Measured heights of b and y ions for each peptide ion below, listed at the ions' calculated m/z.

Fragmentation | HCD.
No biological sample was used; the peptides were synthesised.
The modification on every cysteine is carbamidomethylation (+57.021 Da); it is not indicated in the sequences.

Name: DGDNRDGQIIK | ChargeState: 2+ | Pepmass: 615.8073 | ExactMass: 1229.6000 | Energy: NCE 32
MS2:
[147.113,338] y1
[173.056,467] b2
[260.197,161] y2
[288.083,435] b3
[402.126,193] b4
[415.248,161] y7^2
[429.670,97] b8^2
[472.270,999] y8^2
[529.783,403] y9^2
[558.294,854] y10^2
[829.489,854] y7
[858.334,370] b8
[971.418,435] b9
[1084.502,161] b10
END

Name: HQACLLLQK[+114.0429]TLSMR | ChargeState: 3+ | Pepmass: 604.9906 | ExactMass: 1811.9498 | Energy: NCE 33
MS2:
[175.119,210] y1
[249.100,140] b4^2
[266.125,240] b2
[305.642,70] b5^2
[306.159,60] y2
[337.162,60] b3
[362.184,60] b6^2
[393.191,330] y3
[418.726,40] b7^2
[425.234,70] y6^2
[489.263,60] y7^2
[497.193,420] b4
[506.276,340] y4
[545.805,100] y8^2
[603.824,40] b9^2
[607.323,999] y5
[610.277,789] b5
[723.361,909] b6
[836.445,480] b7
[838.453,50] y13^2
[849.461,689] y6
[964.503,170] b8
[977.520,619] y7
[1090.604,310] y8
[1203.688,50] y9
END

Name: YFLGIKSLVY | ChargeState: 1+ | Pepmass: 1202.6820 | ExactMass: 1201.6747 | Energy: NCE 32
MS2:
[311.139,629] b2
[424.223,230] b3
[481.245,999] b4
[594.329,240] b5
[609.361,380] y5
[722.424,110] b6
[809.456,649] b7
[922.540,330] b8
[1021.608,230] b9
END